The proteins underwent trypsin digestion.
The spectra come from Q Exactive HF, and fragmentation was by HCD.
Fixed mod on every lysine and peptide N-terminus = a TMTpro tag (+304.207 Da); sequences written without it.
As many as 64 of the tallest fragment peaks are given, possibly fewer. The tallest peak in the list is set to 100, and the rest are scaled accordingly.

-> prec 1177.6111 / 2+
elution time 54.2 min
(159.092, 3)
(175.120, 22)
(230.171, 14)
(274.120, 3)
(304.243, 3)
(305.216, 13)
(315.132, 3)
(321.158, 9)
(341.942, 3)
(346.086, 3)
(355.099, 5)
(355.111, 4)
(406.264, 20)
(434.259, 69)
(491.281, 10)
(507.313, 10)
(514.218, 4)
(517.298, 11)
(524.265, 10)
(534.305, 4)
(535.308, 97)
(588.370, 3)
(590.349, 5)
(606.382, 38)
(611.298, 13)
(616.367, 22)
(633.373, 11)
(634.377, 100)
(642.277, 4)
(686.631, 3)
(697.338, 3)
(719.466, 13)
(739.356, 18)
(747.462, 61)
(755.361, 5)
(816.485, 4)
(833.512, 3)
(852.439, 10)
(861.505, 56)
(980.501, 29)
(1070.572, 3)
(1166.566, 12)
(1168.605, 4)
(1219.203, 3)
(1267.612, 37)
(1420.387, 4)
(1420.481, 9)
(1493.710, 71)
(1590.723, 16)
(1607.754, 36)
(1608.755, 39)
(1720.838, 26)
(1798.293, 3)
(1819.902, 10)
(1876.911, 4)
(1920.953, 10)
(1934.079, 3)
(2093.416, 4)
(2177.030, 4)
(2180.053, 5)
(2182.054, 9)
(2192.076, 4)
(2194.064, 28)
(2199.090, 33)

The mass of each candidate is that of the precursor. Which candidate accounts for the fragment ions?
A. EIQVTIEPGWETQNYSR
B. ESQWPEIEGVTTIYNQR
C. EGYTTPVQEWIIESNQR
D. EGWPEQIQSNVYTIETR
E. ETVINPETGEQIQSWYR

E, that is, ETVINPETGEQIQSWYR. The matched b and y ions number 4 for A, 4 for B, 5 for C, 5 for D and 18 for E.

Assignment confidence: confident
Interpreted peaks: b3+ at 634.377 | b2+ at 535.308 | y12+ at 1493.710 | b1+ at 434.259 | b4+ at 747.462 | b5+ at 861.505 | y13+ iso1 at 1608.755 | a3+ at 606.382 | y10+ at 1267.612 | y13+ at 1607.754 | y7+ at 980.501 | y14+ at 1720.838 | y1+ at 175.120 | b3-H2O+ at 616.367 | a1+ at 406.264 | y5+ at 739.356 | y13-NH3+ at 1590.723 | intact tag at 305.216 | y4+ at 611.298 | a4+ at 719.466 | y9+ at 1166.566 | b2-H2O+ at 517.298 | a2+ at 507.313 | y3+ at 524.265 | y16+ at 1920.953 | y15+ at 1819.902 | y6+ at 852.439 | y2-NH3+ at 321.158 | int(PETGEQ) at 642.277 | precursor-H2O++ at 1168.605 | int(PETGE) at 514.218 | b7-NH3+ at 1070.572 | a5+ at 833.512 | imm W at 159.092 | int(SW) at 274.120 | int(GEQ) at 315.132